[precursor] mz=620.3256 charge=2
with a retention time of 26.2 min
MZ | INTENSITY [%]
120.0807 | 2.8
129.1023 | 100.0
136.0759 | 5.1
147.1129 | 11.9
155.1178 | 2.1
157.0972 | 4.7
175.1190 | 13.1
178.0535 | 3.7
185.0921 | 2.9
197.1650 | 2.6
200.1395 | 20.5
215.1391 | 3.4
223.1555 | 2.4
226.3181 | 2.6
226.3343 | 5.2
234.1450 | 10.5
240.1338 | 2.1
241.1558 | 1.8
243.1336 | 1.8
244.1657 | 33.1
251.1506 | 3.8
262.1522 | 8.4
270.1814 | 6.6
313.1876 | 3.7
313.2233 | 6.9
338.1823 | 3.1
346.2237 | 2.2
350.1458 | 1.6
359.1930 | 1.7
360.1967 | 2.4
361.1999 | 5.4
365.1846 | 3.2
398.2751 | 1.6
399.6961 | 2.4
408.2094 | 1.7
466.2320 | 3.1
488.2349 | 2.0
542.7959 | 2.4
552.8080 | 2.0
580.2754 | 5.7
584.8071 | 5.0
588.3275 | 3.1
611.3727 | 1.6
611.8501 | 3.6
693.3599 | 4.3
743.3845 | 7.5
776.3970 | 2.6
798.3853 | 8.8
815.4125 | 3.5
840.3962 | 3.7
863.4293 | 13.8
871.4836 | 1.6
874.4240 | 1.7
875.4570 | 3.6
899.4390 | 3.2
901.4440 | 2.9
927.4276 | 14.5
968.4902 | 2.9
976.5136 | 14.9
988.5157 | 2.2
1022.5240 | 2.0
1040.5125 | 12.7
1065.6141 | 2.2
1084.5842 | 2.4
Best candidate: AKLSM[+15.9949]INTMSK, confident
Precursor mass error: +0.3 ppm | Matched intensity: 57% | Bond coverage: 10 of 10 | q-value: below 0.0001 | Species: Rattus norvegicus | Residues whose order the peaks leave open: none
Matched peaks: 147.1129 [y1 +K]; 234.1450 [y2 +S]; 365.1846 [y3 +M]; 466.2320 [y4 +T]; 580.2754 [y5 +N]; 693.3599 [y6 +I]; 840.3962 [y7 +M[+15.9949]]; 927.4276 [y8 +S]; 1040.5125 [y9 +L]; 584.8071 [y10²⁺ +K]; 200.1395 [b2 +AK]; 313.2233 [b3 +L]; 129.1023 [y1-H2O]; 338.1823 [y6-H2O²⁺]; 776.3970 [y7-CH4SO]; 863.4293 [y8-CH4SO]; 976.5136 [y9-CH4SO]; 552.8080 [y10-CH4SO²⁺]; 588.3275 [p-CH4SO²⁺]

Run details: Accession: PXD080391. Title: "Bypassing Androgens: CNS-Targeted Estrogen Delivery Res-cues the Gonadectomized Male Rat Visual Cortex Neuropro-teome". The sample was obtained from Rattus norvegicus. The study asks how androgen deprivation by orchiectomy changes the visual cortex proteome of male Brown Norway rats. It also tests whether brain-targeted estradiol delivery from DHED prodrug eye drops reverses these changes. The discovery comparison is intact (naive) versus orchiectomized rats, n=5 each; a second set compares orchiectomized rats given DHED or vehicle eye drops for 21 days. Sample conditions: strain: Brown Norway; material: visual cortex; treatment: orchiectomy. The enzyme used for digestion was trypsin. Which instrument? Orbitrap Exploris 480.